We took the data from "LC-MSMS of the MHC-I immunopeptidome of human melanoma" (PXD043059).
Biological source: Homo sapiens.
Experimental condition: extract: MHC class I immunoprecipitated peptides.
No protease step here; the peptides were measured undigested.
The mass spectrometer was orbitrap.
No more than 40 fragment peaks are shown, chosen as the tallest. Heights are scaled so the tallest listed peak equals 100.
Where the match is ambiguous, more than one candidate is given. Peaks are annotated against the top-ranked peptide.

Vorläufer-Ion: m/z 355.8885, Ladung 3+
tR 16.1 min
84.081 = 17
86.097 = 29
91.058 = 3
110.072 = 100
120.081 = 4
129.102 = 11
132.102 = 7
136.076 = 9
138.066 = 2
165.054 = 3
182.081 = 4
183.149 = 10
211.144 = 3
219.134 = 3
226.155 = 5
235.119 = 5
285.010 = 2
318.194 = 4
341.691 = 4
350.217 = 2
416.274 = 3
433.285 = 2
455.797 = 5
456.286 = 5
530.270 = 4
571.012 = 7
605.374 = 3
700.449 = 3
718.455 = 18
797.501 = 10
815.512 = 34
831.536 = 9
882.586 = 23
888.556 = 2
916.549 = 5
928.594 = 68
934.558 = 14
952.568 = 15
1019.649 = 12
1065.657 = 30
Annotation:
132.102	y1 +L
219.134	y2 +S
718.455	y6
831.536	y7 +L
416.274	y7^2
928.594	y8 +P
235.119	b2 +HP
934.558	b8
700.449	y6-H2O
455.797	y8-H2O^2
456.286	y8-NH3^2
916.549	b8-H2O
350.217	p-NH3^3
1065.657	p
183.149	int. PL-CO
211.144	int. PL
84.081	imm(K-NH3)
86.097	imm(L/I)
110.072	imm(H)
Leading candidate: HPLKRKSSL (99%)
Error: -1.7 ppm; Intensity explained: 67%; Cleavages seen: 5 of 8; Source protein: Metallophosphoesterase 1 (MPPE1, Q53F39); Protein positions: 14-22; Organism: Homo sapiens; Order taken from the database: K4-S7